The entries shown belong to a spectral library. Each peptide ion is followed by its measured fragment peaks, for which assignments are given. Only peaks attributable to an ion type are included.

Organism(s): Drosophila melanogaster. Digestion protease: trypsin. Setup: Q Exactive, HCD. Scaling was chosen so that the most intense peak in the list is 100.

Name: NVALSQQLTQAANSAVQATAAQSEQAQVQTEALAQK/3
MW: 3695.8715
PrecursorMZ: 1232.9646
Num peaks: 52
101.07 22 imm(Q)
129.10 11 y1-H2O
130.09 12 y1-NH3
147.11 26 y1
186.12 27 a2
200.10 38 int QA
214.12 59 b2
228.13 15 int VQ
257.16 27 a3
258.14 34 y2-NH3
275.17 31 y2
283.14 24 int TQA-H2O
285.16 91 b3
299.17 13 int AVQ
301.15 10 int TQA
344.16 19 int SQQ
345.14 10 int QSE
346.21 100 y3
372.19 18 int TQAA
398.24 35 b4
457.24 16 int LSQQ
459.29 47 y4
485.27 17 b5
530.33 56 y5
596.31 10 b6-NH3
613.33 20 b6
659.38 25 y6
724.36 17 b7-NH3
741.39 36 b7
760.42 51 y7
837.45 15 b8-NH3
854.47 36 b8
870.47 14 y8-H2O
871.45 28 y8-NH3
888.48 62 y8
937.51 11 b9-H2O
942.47 11 y18-H2O²⁺
955.52 17 b9
987.55 52 y9
1083.58 17 b10
1098.58 12 y10-NH3
1115.61 38 y10
1154.61 27 b11
1186.64 45 y11
1225.65 14 b12
1297.67 11 y12-NH3
1314.70 24 y12
1443.74 21 y13
1530.78 38 y14
1641.81 11 y15-NH3
1658.83 12 y15
1729.87 17 y16
Probability: 99%